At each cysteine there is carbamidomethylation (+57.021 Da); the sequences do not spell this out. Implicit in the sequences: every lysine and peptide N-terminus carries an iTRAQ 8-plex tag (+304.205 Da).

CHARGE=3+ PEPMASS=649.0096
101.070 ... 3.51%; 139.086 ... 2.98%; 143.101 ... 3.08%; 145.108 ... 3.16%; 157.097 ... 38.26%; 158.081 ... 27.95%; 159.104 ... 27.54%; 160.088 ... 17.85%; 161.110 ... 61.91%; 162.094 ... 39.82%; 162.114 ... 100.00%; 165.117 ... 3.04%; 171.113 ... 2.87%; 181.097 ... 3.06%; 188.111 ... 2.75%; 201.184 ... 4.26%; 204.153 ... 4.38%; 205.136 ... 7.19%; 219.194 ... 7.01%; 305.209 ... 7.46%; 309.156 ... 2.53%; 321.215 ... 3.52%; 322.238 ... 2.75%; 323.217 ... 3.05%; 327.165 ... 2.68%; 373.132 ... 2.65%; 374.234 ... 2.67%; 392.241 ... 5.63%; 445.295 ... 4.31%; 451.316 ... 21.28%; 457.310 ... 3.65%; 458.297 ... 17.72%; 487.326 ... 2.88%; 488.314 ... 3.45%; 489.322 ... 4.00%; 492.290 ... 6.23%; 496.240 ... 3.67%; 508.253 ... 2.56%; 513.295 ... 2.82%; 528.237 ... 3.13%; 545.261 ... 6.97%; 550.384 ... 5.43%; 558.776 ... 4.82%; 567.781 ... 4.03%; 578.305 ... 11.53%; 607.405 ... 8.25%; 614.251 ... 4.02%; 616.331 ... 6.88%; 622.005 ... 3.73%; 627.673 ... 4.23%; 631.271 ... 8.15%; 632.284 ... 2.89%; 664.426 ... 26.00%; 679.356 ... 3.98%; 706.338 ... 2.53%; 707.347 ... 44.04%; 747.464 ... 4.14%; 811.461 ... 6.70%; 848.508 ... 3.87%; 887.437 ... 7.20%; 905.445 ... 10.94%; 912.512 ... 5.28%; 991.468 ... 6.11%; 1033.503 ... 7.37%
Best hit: SGEEPTQTM(+15.99)GGVK
Probability correct: 99%
Theoretical neutral mass: 1944.0084 Da | Explained intensity: 29% | Source protein: 40S ribosomal protein S14 (PHATRDRAFT_50886, B7FXK9) | Position in protein: 2-14 | Order taken from the database: G2-E3, P5-T6
Ions assigned:
- 451.32: y1
- 550.38: y2
- 607.41: y3
- 664.43: y4
- 811.46: y5
- 912.51: y6
- 392.24: b1
- 578.31: b3
- 707.35: b4
- 905.45: b6
- 1033.50: b7
- 747.46: y5-CH4SO
- 848.51: y6-CH4SO
- 887.44: b6-H2O
- 679.36: a4
- 627.67: prec-CH4SO³⁺
- 309.16: internal-PTQ-H2O
- 327.17: internal-PTQ
- 101.07: immonium Q
- 305.21: whole tag

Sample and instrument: Source organism: Phaeodactylum tricornutum. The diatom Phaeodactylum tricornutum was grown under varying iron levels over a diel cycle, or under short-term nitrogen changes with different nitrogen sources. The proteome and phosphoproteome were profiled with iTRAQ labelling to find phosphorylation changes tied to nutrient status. Proteolysis: trypsin. Acquisition was done on LTQ Orbitrap Velos.